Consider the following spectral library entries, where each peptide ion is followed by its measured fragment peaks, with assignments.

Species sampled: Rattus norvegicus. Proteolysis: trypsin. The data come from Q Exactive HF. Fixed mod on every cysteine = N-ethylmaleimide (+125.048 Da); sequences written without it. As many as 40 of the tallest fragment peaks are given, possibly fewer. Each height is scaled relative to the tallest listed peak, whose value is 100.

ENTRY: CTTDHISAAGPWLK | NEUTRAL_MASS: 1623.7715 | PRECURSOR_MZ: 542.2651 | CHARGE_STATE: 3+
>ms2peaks
120.0806:86
129.1020:83 y1-H2O
130.0647:46
130.0860:51 y1-NH3
132.1016:31
136.0755:33
143.1173:47
147.1124:70 y1
155.0809:24
159.0905:31 W immonium
171.1124:43
175.1184:28
178.0528:23
190.0529:32
201.1228:24
227.1024:26
254.1489:25
257.0584:60
260.1969:34 y2
272.1689:23 y4^2
284.1353:24
305.0793:22
341.1580:28 internal GPW
600.3476:69 y5
610.1889:29
638.1851:68
646.7428:30
671.3870:46 y6
683.4253:29
742.4207:31 y7
751.2657:23
754.3671:22
790.3594:21
829.4528:100 y8
838.2925:37
891.3181:27
897.5117:21
909.3444:31
942.5332:21 y9
1037.3988:36
//
Confidence: 0.99

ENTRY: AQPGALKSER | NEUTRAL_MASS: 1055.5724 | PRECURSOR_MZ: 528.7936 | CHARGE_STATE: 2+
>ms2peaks
84.0811:3 K-NH3 immonium
86.0966:1 L/I immonium
89.0714:31
107.7244:1
110.0713:1
112.0872:1 R-NH3 immonium
121.6113:1
127.0860:1 internal PG-CO
129.1019:6
155.0810:8 internal PG
166.0498:7
172.1078:5 a2
175.1189:11 y1
183.0762:31 b2-NH3
184.0772:2 b2-NH3 isotope
200.1026:35 b2
214.8554:2
226.1183:11 internal QP
254.1489:1
311.2072:4
337.1497:2 b4-NH3
339.2003:4 internal PGAL
352.2057:3 y6^2
380.7184:11 y7^2
391.1932:6 y3
420.2371:2 y8-H2O^2
429.2449:100 y8^2
467.2985:2 internal PGALK
484.2672:4 y9-H2O^2
484.7619:9 y9-NH3^2
511.2766:5
519.2864:9 y4
632.3724:8 y5
683.3673:2
703.4145:5 y6
704.4071:1
760.4310:12 y7
840.4560:4 y8-NH3
841.4473:1
857.4830:79 y8
//
Confidence: 0.99

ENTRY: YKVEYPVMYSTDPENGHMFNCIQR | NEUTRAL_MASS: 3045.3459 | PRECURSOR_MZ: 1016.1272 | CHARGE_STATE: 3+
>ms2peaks
229.1176:14 internal VE
247.1432:12
256.1650:16
274.0920:13
292.1648:45 b2
328.1689:20 internal PVM
373.2234:11 b3-H2O
385.2079:16
391.2334:31 b3
392.1801:12 internal VEY
463.2376:11
491.2318:17 internal YPVM
520.2767:27 b4
548.2720:23
683.3411:26 b5
758.3585:16 y5
777.3317:13 y12-NH3^2
785.8484:72 y12^2
794.3372:34
905.4286:31 y6
937.3954:11 y15^2
957.4006:11
1018.9354:13 y16^2
1036.4691:42 y7
1084.4490:14 y17^2
1173.5297:23 y8
1174.5171:22
1182.5232:39 y19^2
1230.5468:27 y9
1264.0399:15 y20^2
1344.6006:15 y10
1345.5934:16 y10 isotope
1476.6683:11 b12
1537.7188:15
1553.6710:13 y12-NH3
1570.6897:100 y12
1686.7546:11
1873.8141:21 b16
1874.7942:17
2036.8809:11 y16
//
Confidence: 0.99